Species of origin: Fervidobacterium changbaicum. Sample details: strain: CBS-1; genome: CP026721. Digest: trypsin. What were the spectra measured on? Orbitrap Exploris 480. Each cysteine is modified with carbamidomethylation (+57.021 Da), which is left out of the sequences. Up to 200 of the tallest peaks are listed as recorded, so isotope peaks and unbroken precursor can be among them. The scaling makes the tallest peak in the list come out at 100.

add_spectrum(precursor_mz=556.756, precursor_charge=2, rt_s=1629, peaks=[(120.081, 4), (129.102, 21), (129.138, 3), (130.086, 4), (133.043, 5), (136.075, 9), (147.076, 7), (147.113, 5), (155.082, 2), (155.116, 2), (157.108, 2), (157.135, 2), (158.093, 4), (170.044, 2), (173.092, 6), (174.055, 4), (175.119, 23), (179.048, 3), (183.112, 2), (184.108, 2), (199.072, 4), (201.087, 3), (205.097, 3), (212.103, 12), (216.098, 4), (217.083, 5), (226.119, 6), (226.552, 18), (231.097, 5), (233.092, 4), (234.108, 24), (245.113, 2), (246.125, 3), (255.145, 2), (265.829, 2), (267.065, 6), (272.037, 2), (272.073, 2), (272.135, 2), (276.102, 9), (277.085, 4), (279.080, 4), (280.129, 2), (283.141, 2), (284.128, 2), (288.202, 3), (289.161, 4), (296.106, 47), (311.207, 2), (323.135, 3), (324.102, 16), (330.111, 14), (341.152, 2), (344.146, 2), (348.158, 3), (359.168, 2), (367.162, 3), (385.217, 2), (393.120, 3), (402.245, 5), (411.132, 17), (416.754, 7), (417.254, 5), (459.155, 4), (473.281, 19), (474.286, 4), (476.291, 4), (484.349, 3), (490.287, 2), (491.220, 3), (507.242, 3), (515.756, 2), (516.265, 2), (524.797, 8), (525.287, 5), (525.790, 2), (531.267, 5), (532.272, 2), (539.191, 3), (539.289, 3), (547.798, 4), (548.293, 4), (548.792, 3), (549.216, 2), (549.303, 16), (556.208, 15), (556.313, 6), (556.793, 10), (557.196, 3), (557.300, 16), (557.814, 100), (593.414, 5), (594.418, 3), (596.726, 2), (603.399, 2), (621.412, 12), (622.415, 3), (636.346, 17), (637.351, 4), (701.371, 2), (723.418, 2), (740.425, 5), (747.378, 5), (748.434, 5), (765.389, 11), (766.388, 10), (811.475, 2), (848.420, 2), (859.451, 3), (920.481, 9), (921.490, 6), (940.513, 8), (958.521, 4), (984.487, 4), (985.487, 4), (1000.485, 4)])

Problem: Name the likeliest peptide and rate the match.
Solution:
1) EAM[Oxidation]EYALNR - confident

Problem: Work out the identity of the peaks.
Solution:
175.119  y1+
473.281  y4+
636.346  y5+
330.111  b3-H2O+
765.389  y6+
766.388  y6+ isotope
136.075  imm Y
173.092  a2+
747.378  y6-H2O+
402.245  y3+
637.351  y5+ isotope
459.155  b4-H2O+
289.161  y2+
158.093  y1-NH3+
474.286  y4+ isotope
201.087  b2+
157.108  y1-H2O+
385.217  y3-NH3+
272.135  y2-NH3+
848.420  y7-CH4SO+

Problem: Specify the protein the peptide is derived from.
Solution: ABC transporter substrate-binding protein (CBS1_02645, A0ABX5QQT9), residues 338 to 346.

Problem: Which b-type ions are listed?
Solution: b2.